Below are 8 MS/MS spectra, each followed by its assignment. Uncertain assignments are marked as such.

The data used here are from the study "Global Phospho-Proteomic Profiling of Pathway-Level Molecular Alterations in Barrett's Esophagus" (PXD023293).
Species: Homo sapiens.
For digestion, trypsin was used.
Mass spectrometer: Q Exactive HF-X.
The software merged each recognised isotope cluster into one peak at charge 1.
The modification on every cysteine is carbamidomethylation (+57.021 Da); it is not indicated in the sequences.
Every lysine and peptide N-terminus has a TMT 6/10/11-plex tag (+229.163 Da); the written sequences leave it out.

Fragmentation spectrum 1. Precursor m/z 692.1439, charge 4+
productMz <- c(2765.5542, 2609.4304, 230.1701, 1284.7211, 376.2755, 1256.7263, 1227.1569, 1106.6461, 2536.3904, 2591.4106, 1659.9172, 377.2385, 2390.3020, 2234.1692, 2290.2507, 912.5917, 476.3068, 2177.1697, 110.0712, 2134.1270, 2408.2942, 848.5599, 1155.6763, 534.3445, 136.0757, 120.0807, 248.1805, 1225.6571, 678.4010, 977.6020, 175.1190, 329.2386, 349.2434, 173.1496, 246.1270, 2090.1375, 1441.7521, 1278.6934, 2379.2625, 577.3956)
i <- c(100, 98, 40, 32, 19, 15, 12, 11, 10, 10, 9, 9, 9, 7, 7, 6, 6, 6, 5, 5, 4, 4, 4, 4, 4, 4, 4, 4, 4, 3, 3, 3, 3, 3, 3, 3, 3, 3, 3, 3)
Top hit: FVLSSGKFYGDEEKDK (99%)
Marked peaks: 120.0807: imm. F | 136.0757: imm. Y | 230.1701: intact tag | 349.2434: a1+ | 376.2755: y1+ | 377.2385: b1+ | 476.3068: b2+ | 848.5599: y3+ | 977.6020: y4+ | 1106.6461: y5+ | 1278.6934: y7+ | 1441.7521: y8+ | 1659.9172: b11+ | 2090.1375: y12+ | 2177.1697: y13+ | 2290.2507: y14+ | 2390.3020: b15+ | 2765.5542: p+

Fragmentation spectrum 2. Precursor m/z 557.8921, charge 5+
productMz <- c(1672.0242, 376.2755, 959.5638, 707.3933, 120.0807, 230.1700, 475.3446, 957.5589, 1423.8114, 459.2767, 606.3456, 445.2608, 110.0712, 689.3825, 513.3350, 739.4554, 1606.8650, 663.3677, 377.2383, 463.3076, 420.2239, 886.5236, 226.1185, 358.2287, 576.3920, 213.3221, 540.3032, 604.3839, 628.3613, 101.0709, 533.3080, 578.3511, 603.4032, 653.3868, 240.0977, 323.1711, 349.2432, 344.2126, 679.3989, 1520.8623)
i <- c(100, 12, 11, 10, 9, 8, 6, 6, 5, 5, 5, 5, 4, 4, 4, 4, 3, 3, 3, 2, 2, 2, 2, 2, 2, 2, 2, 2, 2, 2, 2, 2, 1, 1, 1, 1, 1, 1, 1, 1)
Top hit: NTLFGTFHVAHSSSLDDVDHK (90%)
Marked peaks: 110.0712: imm. H | 120.0807: imm. F | 230.1700: intact tag | 344.2126: b1+ | 376.2755: y1+ | 445.2608: b2+ | 513.3350: y2+ | 628.3613: y3+

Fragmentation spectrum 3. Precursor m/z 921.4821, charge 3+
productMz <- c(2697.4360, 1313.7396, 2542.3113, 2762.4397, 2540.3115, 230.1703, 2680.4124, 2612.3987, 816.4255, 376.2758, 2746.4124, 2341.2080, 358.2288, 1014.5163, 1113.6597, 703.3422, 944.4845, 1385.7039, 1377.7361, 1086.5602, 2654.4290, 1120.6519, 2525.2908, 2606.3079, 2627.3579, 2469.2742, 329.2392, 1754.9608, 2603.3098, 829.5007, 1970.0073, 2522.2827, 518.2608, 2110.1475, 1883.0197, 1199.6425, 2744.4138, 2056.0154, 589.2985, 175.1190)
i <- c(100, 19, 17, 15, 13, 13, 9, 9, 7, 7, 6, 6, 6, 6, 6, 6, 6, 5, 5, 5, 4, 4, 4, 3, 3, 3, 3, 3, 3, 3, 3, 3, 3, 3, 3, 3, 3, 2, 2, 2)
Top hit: QCANLQAAIADAEQRGEM(+15.99)ALK (99%)
Marked peaks: 230.1703: intact tag | 358.2288: b1+ | 376.2758: y1+ | 518.2608: b2+ | 589.2985: b3+ | 703.3422: b4+ | 816.4255: b5+ | 829.5007: y6-CH4SO+ | 944.4845: b6+ | 1086.5602: b8+ | 1113.6597: y8-CH4SO+ | 1199.6425: b9+ | 1313.7396: y10-CH4SO+ | 1377.7361: y10+ | 1385.7039: b11+ | 1754.9608: y15-CH4SO+ | 1883.0197: y16-CH4SO+ | 2056.0154: b17+ | 2110.1475: y18-CH4SO+ | 2341.2080: y20-CH4SO+ | 2762.4397: p+

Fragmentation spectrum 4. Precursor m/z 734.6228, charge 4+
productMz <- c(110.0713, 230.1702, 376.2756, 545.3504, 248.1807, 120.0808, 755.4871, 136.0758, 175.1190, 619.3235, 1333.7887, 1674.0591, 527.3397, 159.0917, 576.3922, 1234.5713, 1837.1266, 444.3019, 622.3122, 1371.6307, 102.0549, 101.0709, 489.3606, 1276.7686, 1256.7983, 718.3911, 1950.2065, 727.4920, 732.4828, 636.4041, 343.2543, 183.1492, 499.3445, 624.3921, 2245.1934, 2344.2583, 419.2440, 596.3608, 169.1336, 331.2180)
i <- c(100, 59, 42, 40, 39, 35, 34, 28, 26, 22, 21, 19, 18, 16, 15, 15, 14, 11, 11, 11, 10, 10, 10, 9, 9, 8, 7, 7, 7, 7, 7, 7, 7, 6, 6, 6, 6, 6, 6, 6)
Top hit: TLTPIIQEYFEHGDTNEVAEMLR (90%)
Marked peaks: 101.0709: imm. Q | 102.0549: imm. E | 110.0713: imm. H | 120.0808: imm. F | 136.0758: imm. Y | 175.1190: y1+ | 230.1702: intact tag | 331.2180: b1+ | 419.2440: y3+ | 444.3019: b2+ | 527.3397: b3-H2O+ | 545.3504: b3+ | 619.3235: y5+ | 624.3921: b4-H2O+ | 718.3911: y6+ | 727.4920: a5+ | 755.4871: b5+ | 1234.5713: y11+ | 1371.6307: y12+

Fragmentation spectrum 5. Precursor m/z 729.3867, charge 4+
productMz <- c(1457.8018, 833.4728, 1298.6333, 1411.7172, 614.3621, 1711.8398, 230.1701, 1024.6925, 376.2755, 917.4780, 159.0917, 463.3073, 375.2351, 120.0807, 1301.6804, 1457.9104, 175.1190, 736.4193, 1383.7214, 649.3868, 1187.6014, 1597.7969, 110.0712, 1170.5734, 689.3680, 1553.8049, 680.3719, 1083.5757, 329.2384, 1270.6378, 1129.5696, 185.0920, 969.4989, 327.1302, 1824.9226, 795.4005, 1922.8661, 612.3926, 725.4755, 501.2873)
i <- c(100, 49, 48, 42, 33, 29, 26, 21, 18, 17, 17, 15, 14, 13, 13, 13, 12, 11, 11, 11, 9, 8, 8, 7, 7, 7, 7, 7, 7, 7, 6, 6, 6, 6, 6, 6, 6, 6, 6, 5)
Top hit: TGPFAEHSNQLWNISAVPSWSK (99%)
Marked peaks: 110.0712: imm. H | 120.0807: imm. F | 159.0917: imm. W | 185.0920: internal PS | 230.1701: intact tag | 376.2755: y1+ | 463.3073: y2+ | 649.3868: y3+ | 736.4193: y4+ | 833.4728: y5+ | 969.4989: b7+ | 1170.5734: b9+ | 1270.6378: a10+ | 1298.6333: b10+ | 1383.7214: a11+ | 1411.7172: b11+ | 1597.7969: b12+ | 1711.8398: b13+ | 1824.9226: b14+

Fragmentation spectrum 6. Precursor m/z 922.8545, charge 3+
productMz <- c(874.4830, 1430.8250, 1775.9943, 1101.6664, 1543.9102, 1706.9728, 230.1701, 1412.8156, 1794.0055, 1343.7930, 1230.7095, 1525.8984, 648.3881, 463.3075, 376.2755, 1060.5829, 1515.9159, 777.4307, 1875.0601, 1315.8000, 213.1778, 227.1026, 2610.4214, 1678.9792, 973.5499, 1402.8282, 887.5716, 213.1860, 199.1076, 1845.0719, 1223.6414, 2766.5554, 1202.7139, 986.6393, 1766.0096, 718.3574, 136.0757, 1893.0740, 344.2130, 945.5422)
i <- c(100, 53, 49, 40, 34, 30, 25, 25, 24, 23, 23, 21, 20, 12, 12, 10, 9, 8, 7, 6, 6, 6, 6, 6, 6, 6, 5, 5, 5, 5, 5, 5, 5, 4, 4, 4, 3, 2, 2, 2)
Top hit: NSVKVDELSLYSVPEGQSK (99%)
Marked peaks: 136.0757: imm. Y | 199.1076: internal PE-CO | 227.1026: internal PE | 230.1701: intact tag | 344.2130: b1+ | 376.2755: y1+ | 463.3075: y2+ | 648.3881: y4+ | 777.4307: y5+ | 874.4830: y6+ | 887.5716: b4+ | 973.5499: y7+ | 986.6393: b5+ | 1060.5829: y8+ | 1101.6664: b6+ | 1202.7139: a7+ | 1223.6414: y9+ | 1230.7095: b7+ | 1315.8000: a8+ | 1343.7930: b8+ | 1402.8282: a9+ | 1412.8156: b9-H2O+ | 1430.8250: b9+ | 1515.9159: a10+ | 1525.8984: b10-H2O+ | 1543.9102: b10+ | 1678.9792: a11+ | 1706.9728: b11+ | 1766.0096: a12+ | 1775.9943: b12-H2O+ | 1794.0055: b12+ | 1875.0601: b13-H2O+ | 1893.0740: b13+ | 2766.5554: p+

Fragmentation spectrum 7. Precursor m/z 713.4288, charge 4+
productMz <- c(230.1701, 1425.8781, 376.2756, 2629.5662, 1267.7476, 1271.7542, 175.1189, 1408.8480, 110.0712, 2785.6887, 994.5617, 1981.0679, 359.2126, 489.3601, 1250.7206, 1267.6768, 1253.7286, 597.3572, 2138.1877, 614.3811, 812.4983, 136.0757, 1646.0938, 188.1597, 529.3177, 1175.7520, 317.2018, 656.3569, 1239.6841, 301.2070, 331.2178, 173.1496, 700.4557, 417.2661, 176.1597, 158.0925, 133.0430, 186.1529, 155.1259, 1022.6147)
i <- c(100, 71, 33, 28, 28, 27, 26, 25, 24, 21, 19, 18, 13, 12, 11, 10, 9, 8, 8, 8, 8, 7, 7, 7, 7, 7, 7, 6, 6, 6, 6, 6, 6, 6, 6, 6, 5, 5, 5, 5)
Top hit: SQGM(+15.99)ALSLGDKINLSQKK (60%)
Marked peaks: 230.1701: intact tag | 317.2018: b1+ | 376.2756: y1+ | 417.2661: a2+ | 656.3569: b5-CH4SO+ | 1175.7520: y6+ | 1267.7476: y17++ | 1646.0938: y8+

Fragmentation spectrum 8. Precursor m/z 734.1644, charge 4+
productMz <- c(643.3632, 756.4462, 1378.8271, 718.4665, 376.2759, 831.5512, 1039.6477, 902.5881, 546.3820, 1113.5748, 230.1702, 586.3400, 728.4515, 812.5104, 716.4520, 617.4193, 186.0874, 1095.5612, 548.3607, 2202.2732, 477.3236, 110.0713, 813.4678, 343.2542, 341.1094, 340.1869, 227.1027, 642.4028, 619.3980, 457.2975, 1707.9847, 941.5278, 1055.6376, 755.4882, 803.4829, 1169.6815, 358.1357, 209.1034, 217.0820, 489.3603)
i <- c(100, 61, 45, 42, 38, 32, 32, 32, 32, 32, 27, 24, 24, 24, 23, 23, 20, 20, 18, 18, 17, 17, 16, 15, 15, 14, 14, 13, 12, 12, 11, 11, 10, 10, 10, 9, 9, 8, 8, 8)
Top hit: INEGIGQGDLSELPELHALTAGLK (99%)
Marked peaks: 110.0713: imm. H | 186.0874: internal GQ | 209.1034: internal HA | 217.0820: internal SE | 227.1027: internal PE | 230.1702: intact tag | 340.1869: internal ELP | 343.2542: b1+ | 358.1357: internal GQGD | 376.2759: y1+ | 457.2975: b2+ | 489.3603: y2+ | 546.3820: y3+ | 586.3400: b3+ | 617.4193: y4+ | 643.3632: b4+ | 718.4665: y5+ | 728.4515: a5+ | 756.4462: b5+ | 813.4678: b6+ | 831.5512: y6+ | 902.5881: y7+ | 941.5278: b7+ | 1039.6477: y8+ | 1095.5612: b9-H2O+ | 1113.5748: b9+ | 1378.8271: y11+ | 1707.9847: y14+